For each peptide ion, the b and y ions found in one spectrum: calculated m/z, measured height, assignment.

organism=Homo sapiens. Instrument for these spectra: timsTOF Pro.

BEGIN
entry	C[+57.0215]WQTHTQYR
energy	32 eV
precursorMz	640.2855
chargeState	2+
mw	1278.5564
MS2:
[338.182,439] [y2]
[347.117,318] [b2]
[466.241,984] [y3]
[475.176,802] [b3]
[567.289,999] [y4]
[576.224,560] [b4]
[704.347,620] [y5]
[805.395,741] [y6]
[933.454,303] [y7]
[1105.452,136] [b8]
END

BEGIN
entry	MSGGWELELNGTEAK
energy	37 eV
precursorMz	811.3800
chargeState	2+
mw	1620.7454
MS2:
[333.123,385] [b4]
[347.193,319] [y3]
[448.240,622] [y4]
[505.262,786] [y5]
[519.202,622] [b5]
[619.305,999] [y6]
[648.245,246] [b6]
[732.389,254] [y7]
[761.329,246] [b7]
[861.431,344] [y8]
[890.371,98] [b8]
[974.515,581] [y9]
[1003.455,106] [b9]
[1103.558,606] [y10]
[1117.498,156] [b10]
[1289.637,172] [y11]
[1346.659,491] [y12]
[1403.680,311] [y13]
[1475.647,82] [b14]
[1490.712,188] [y14]
END

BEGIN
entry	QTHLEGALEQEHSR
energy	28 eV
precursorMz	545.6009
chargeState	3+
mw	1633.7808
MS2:
[262.151,228] [y2]
[367.172,456] [b3]
[369.182,836] [b7++]
[393.180,999] [y6++]
[399.210,271] [y3]
[449.723,228] [y7++]
[480.257,565] [b4]
[485.241,500] [y8++]
[513.752,467] [y9++]
[528.253,739] [y4]
[578.273,206] [y10++]
[609.299,586] [b5]
[634.815,467] [y11++]
[656.311,890] [y5]
[666.321,923] [b6]
[703.345,500] [y12++]
[737.358,815] [b7]
[753.868,380] [y13++]
[785.354,836] [y6]
[850.442,250] [b8]
[898.438,489] [y7]
[979.484,109] [b9]
[1155.539,597] [y10]
[1268.623,206] [y11]
END

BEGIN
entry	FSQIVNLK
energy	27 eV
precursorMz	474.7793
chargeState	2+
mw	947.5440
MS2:
[374.240,867] [y3]
[473.308,999] [y4]
[476.250,452] [b4]
[586.392,659] [y5]
[714.451,905] [y6]
[801.483,415] [y7]
END

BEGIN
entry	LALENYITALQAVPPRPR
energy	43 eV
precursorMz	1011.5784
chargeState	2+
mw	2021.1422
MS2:
[622.378,999] [y5]
[792.484,389] [y7]
[920.542,537] [y8]
[1205.711,537] [y11]
[1400.778,721] [b13]
END

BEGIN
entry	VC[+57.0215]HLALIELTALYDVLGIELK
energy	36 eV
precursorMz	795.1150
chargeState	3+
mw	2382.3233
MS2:
[581.286,200] [b5]
[694.370,164] [b6]
[936.497,944] [b8]
[1049.581,999] [b9]
[1049.588,581] [y9]
[1162.672,436] [y10]
END

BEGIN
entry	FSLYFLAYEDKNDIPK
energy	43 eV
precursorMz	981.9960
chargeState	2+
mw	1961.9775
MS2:
[244.166,999] [y2]
[348.192,603] [b3]
[357.250,236] [y3]
[511.255,858] [b4]
[586.320,584] [y5]
[714.414,556] [y6]
[771.408,415] [b6]
[829.441,509] [y7]
[842.445,358] [b7]
[958.484,85] [y8]
[1121.547,320] [y9]
[1134.551,273] [b9]
[1192.584,292] [y10]
[1305.668,302] [y11]
[1452.737,283] [y12]
[1606.742,273] [b13]
END

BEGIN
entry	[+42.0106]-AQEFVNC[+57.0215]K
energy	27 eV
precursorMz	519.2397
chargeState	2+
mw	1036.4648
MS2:
[242.114,532] [b2]
[371.156,830] [b3]
[421.186,714] [y3]
[520.255,999] [y4]
[667.323,739] [y5]
[796.366,272] [y6]
END